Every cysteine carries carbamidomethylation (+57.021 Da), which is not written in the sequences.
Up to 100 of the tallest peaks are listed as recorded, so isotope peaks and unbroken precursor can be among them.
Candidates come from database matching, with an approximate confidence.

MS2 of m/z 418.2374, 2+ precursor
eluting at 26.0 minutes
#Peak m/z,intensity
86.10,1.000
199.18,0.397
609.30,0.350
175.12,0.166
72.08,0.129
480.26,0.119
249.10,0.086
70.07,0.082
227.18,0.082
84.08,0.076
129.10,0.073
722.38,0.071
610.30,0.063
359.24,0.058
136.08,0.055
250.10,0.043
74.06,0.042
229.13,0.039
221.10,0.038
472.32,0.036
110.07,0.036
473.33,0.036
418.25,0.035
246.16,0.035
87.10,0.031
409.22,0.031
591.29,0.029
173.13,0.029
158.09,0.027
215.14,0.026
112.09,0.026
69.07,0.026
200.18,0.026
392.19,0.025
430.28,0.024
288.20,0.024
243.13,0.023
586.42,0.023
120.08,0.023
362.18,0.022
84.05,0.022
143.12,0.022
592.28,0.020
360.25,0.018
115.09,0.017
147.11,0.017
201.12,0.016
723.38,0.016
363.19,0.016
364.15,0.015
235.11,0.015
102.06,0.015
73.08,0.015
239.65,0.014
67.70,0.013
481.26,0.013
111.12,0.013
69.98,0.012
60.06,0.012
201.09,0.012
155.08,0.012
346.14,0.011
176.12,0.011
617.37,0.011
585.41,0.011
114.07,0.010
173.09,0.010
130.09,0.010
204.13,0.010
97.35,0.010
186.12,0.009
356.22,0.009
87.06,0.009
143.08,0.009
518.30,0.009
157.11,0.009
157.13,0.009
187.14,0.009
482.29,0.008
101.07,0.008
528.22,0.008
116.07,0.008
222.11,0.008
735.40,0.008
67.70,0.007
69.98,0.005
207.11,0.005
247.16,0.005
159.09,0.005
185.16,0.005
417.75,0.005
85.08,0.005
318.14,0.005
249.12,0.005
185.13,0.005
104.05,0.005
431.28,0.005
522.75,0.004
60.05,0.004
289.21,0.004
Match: IIEAYAR - 99%
Elemental formula: C38H62N10O11; Theoretical neutral mass: 834.4600 Da; Precursor error: +0.4 ppm; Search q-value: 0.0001; Neutral mass: 834.460 Da; Order not shown by the fragments: none
Fragment annotation: y1 (175.12) | y2 (246.16) | y3 (409.22) | y4 (480.26) | y5 (609.30) | y6 (722.38) | b2 (227.18) | b3 (356.22) | y1-H2O (157.11) | y1-NH3 (158.09) | y2-NH3 (229.13) | y3-NH3 (392.19) | y5-H2O (591.29) | y5-NH3 (592.28) | a2 (199.18) | int. EA-CO (173.09) | int. EA (201.09) | int. AY-CO (207.11) | int. IE-CO (215.14) | int. AY (235.11) | int. IE (243.13) | int. EAY-H2O (346.14) | int. EAY (364.15) | imm(E-H2O) (84.05) | imm(L/I) (86.10) | imm(E) (102.06) | imm(R-NH3) (112.09) | imm(Y) (136.08) | imm(L/I) M+1 (87.10) | y1 M+1 (176.12) | a2 M+1 (200.18) | y2 M+1 (247.16) | y4 M+1 (481.26) | y5 M+1 (610.30) | y6 M+1 (723.38)

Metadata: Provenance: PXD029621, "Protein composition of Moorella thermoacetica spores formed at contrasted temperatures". Sample origin: Moorella thermoacetica ATCC 39073. Recorded for this sample: strain: ATCC 39073; material: spores; treatment: sporulation at 55 °C; medium: meat liver agar; extract: total spore protein extract. The proteins were cleaved with trypsin. Instrument = Exactive Plus; fragmentation = HCD.